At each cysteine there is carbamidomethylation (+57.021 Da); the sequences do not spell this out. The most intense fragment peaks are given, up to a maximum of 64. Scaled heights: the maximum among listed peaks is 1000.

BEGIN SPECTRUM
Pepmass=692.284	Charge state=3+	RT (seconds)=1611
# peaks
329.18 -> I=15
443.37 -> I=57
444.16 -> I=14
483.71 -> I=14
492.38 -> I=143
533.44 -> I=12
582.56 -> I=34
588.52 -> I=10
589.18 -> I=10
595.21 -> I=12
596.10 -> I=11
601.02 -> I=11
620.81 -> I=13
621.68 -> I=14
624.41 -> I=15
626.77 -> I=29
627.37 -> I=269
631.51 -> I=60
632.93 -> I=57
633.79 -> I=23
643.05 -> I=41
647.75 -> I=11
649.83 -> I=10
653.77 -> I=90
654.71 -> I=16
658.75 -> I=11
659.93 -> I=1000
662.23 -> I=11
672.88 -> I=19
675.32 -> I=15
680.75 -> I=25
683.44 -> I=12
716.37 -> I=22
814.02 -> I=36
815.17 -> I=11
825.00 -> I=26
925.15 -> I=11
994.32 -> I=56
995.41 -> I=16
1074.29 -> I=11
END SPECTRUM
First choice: GFSGQRT(ph)PT(ph)PPRHS(ph)PGR
Probability: 55%
Other possibilities: GFS(ph)GQRTPT(ph)PPRHS(ph)PGR (prob. 40%)
Protein match: Rootletin (Crocc, Q8CJ40); Location: 488-504; Taxon: Mus musculus; Precursor neutral mass: 2073.830 Da
Annotated peaks, assuming the first: 492.38 = y8++; 631.51 = y10++; 659.93 = precursor-H3PO4+++; 814.02 = b7; 815.17 = b7 13C; 825.00 = b14-H3PO4++; 994.32 = b9-H3PO4; 995.41 = b9-H3PO4 13C

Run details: Taxonomy: Mus musculus. Experimental condition: run type: fraction series; material: testis; extract: phosphopeptides, SCX-IMAC enrichment; fraction: 11. Digested with trypsin. Tandem mass spectra were obtained on LTQ Orbitrap by means of CID fragmentation. Fragments were measured at unit resolution, so match them within 0.5 m/z.